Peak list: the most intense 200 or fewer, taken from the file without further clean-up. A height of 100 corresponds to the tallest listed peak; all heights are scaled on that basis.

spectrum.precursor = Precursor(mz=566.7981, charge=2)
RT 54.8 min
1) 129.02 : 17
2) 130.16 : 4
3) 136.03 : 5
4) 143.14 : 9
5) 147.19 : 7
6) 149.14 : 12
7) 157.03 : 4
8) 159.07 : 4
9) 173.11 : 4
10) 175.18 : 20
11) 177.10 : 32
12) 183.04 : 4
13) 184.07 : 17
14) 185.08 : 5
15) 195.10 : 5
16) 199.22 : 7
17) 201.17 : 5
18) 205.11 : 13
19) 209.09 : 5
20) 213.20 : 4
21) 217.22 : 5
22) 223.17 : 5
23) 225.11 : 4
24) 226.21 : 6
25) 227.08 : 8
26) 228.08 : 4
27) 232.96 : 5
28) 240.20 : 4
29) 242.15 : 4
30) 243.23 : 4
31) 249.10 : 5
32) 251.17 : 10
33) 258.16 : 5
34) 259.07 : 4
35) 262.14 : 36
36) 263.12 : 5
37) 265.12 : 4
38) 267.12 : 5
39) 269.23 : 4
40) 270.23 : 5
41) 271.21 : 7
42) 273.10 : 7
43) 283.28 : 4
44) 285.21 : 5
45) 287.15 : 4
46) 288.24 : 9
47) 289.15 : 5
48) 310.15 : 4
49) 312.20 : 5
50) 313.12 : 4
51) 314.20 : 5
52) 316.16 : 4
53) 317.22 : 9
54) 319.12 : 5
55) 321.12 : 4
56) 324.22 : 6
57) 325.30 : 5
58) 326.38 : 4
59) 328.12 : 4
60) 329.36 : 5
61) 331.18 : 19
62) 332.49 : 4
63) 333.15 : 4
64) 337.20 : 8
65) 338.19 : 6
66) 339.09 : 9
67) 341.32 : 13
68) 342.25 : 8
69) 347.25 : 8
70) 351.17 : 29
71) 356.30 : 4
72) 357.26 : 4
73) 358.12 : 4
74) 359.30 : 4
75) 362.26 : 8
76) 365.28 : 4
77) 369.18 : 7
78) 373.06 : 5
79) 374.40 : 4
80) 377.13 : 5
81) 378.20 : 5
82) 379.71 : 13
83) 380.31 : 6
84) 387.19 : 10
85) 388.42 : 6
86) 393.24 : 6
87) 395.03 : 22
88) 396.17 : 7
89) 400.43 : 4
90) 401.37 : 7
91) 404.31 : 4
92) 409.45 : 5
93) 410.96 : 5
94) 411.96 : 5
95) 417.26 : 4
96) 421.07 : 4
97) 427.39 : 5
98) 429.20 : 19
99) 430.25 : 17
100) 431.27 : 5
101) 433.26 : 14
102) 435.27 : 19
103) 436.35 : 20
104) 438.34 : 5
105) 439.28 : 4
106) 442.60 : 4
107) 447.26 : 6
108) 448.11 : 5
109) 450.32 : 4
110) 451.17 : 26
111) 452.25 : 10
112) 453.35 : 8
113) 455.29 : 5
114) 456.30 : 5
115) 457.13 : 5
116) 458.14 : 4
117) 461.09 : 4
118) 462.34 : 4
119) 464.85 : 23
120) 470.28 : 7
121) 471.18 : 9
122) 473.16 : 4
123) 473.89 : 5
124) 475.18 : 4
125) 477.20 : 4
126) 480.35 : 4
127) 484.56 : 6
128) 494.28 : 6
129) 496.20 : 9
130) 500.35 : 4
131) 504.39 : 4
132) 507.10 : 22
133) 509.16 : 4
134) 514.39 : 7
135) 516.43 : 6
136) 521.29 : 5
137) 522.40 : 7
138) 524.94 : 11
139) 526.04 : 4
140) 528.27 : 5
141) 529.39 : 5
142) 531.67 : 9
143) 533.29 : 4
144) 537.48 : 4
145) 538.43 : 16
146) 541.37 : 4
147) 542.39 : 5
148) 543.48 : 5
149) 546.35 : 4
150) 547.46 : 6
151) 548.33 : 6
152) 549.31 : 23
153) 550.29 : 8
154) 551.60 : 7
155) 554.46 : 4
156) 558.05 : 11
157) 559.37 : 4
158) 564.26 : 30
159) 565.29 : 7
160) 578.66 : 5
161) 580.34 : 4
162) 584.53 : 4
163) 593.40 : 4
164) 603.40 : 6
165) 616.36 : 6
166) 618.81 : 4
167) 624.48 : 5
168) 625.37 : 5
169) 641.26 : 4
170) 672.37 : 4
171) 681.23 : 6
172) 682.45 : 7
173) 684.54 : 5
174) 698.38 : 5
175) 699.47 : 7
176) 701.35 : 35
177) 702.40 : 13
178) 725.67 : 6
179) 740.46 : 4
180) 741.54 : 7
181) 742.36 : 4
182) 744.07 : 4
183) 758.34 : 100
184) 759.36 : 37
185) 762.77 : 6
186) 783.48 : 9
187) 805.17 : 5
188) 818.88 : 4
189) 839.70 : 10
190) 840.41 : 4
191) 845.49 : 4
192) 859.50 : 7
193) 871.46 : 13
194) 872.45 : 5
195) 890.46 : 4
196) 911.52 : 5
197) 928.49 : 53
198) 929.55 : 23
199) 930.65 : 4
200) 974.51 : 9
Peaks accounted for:
y1 +R: 175.18
y2 +L: 288.24
y3 +F: 435.27
y4 +E: 564.26
y5 +H: 701.35
y5^2+: 351.17
y6 +G: 758.34
y6^2+: 379.71
y7 +L: 871.46
y7^2+: 436.35
y8 +G: 928.49
y8^2+: 464.85
y9^2+ +F: 538.43
b2 +GF: 205.11
b3 +G: 262.14
b7: 698.38
a2: 177.10
prec-18^2+: 558.05
y4 isotope: 565.29
y5 isotope: 702.40
y6 isotope: 759.36
y7 isotope: 872.45
y8 isotope: 929.55
Best hit: GFGLGHEFLR
P(correct): 0.99
Alternatives: none
PTMs: none | Formula: C53H77N15O13 | Calculated mass: 1131.5825 Da | Precursor mass error: -0.8 ppm | Cleavages seen: 9 of 9 | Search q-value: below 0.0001 | Measured neutral mass: 1131.582 Da | Order not fixed by the main ion series: none

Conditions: Taxonomy: Arabidopsis thaliana. The enzyme used for digestion was trypsin. Source instrument: Orbitrap Fusion. Low-resolution MS/MS; allow 0.5 m/z on fragment masses.